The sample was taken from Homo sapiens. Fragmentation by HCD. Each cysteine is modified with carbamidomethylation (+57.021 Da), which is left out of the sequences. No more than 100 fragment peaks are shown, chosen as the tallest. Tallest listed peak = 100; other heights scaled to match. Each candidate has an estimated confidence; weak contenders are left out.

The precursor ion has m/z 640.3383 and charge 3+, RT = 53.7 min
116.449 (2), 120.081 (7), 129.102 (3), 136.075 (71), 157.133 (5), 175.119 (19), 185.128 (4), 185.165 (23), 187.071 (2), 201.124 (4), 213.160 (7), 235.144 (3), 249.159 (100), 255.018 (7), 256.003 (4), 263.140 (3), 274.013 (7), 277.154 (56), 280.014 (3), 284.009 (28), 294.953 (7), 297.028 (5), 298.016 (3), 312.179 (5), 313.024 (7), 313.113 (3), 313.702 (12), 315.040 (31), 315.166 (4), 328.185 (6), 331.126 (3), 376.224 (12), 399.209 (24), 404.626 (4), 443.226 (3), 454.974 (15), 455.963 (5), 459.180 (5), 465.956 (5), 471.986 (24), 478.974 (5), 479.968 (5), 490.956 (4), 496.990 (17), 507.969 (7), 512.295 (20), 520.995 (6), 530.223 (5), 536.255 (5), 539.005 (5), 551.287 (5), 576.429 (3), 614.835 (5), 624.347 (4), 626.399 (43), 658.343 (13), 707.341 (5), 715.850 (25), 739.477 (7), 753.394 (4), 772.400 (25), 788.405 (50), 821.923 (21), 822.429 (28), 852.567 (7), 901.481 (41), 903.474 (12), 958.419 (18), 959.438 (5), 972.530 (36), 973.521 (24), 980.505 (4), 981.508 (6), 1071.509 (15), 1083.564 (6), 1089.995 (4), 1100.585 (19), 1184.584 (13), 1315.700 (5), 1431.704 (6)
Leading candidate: LYVIDSQQALFELSHR
Certainty: 0.99
Calculated mass: 1917.9949 Da | Mass error: -0.9 ppm | Explained intensity: 62% | Residues the ladder does not order: F11-E12
Peaks accounted for: 249.159 [a2+] | 136.075 [imm Y] | 277.154 [b2+] | 788.405 [y6+] | 901.481 [y7+] | 972.530 [y8+] | 822.429 [y14++ 13C] | 772.400 [y13++] | 715.850 [y12++] | 399.209 [y3+] | 185.165 [internal VI-CO] | 821.923 [y14++] | 512.295 [y4+] | 175.119 [y1+] | 1100.585 [y9+] | 658.343 [y11++] | 376.224 [b3+] | 903.474 [y15++] | 213.160 [internal VI] | 120.081 [imm F] | 1083.564 [y9-NH3+] | 328.185 [internal VID] | 707.341 [y12-NH3++] | 157.133 [internal AL-CO] | 312.179 [y2+] | 1315.700 [y11+] | 614.835 [y10++] | 201.124 [internal LS] | 185.128 [internal AL] | 313.113 [internal DSQ-H2O] | 331.126 [internal DSQ] | 263.140 [internal YV] | 235.144 [internal YV-CO]